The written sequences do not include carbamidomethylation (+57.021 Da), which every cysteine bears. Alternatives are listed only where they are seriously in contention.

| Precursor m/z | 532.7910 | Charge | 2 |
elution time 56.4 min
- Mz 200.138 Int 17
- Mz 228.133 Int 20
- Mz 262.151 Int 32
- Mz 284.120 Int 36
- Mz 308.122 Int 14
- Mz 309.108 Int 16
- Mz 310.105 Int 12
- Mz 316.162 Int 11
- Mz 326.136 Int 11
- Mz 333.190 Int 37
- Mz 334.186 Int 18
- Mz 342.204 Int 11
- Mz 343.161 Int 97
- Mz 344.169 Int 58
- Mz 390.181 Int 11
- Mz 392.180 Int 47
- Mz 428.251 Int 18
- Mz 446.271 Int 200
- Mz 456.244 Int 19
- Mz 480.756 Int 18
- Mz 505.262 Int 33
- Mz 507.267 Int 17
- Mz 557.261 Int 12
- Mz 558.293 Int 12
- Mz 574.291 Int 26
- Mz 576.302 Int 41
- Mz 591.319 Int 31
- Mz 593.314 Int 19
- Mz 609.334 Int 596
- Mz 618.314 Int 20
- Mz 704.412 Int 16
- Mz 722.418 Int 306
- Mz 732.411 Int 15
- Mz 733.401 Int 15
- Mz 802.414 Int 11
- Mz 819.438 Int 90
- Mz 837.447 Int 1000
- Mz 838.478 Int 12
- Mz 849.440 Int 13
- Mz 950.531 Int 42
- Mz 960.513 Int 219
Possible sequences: {"NLDIYLASR": "confident"}
Modifications: none | Formula: C47H77N13O15 | Monoisotopic mass: 1063.5662 Da | Precursor mass error: +1.2 ppm | Intensity explained: 81% | Bonds covered: 7 of 8 | Protein: Porin (SAMN05444388_101124, A0A1M5FVJ1) | Taxon: Flavobacterium johnsoniae | Specificity: one end was not made by the enzyme | Stretches of unproven order: S8-R9
Fragment ions: a2 at 200.138 | b2 at 228.133 | y2 at 262.151 | y3-NH3 at 316.162 | b3-NH3 at 326.136 | y3 at 333.190 | internal LDI at 342.204 | b3 at 343.161 | internal DIY at 392.180 | a4 at 428.251 | y4 at 446.271 | b4 at 456.244 | internal LDIY at 505.262 | y5-H2O at 591.319 | y5 at 609.334 | y6-H2O at 704.412 | y6 at 722.418 | y7-H2O at 819.438 | y7 at 837.447 | y8 at 950.531

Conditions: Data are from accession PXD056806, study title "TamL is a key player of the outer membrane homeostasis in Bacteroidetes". The sample under study is from Flavobacterium johnsoniae. Sample details: medium: CYE medium. Enzymatic digestion was performed using trypsin. The instrument was timsTOF Pro.